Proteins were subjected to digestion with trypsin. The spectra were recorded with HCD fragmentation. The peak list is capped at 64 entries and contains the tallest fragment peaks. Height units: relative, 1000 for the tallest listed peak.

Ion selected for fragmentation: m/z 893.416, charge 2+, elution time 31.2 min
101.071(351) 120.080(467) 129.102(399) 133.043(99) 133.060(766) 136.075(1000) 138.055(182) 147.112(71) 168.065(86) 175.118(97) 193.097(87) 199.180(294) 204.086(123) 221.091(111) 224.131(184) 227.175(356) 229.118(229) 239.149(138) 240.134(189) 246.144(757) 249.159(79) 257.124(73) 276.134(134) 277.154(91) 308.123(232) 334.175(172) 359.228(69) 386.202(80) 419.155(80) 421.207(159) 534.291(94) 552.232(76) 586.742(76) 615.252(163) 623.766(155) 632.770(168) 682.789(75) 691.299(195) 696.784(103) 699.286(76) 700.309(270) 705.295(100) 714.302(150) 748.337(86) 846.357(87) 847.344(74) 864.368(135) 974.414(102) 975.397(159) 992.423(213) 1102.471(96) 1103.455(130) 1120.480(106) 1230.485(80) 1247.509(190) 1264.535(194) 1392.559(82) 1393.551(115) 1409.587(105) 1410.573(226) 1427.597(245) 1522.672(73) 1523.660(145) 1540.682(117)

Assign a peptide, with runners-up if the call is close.
- QKENGC[+57.0215]FQQSGYLLN | secure, 99%

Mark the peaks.
136.08 is imm(Y) | 133.06 is y1 | 246.14 is y2 | 120.08 is imm(F) | 227.18 is internal LL | 101.07 is a1 | 199.18 is internal LL-28 | 1427.60 is b12 | 308.12 is internal SGY | 229.12 is y2-17 | 1410.57 is b12-17 | 992.42 is b8 | 1264.54 is b11 | 1247.51 is b11-17 | 240.13 is b2-17 | 334.18 is internal GYL | 632.77 is b11^2 | 421.21 is internal SGYL | 975.40 is b8-17 | 623.77 is b11-18^2 | 714.30 is b12^2 | 1523.66 is b13-17 | 239.15 is b2-18 | 864.37 is b7 | 276.13 is internal FQ | 1103.46 is b9-17 | 1540.68 is b13 | 221.09 is internal GY | 1120.48 is b9 | 1409.59 is b12-18 | 974.41 is b8-18 | 705.30 is b12-18^2 | 133.04 is imm(C(cam)) | 1102.47 is b9-18 | 277.15 is internal YL | 193.10 is internal GY-28 | 846.36 is b7-18 | 386.20 is b3 | 249.16 is internal YL-28 | 552.23 is b9-17^2 | 699.29 is b6-18 | 847.34 is b7-17 | 257.12 is internal QQ | 1522.67 is b13-18 | 359.23 is y3

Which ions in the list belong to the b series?
b3, b7, b8, b9, b11, b12 and b13.

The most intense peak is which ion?
At m/z 136.075: imm(Y), corresponding to the immonium ion of tyrosine.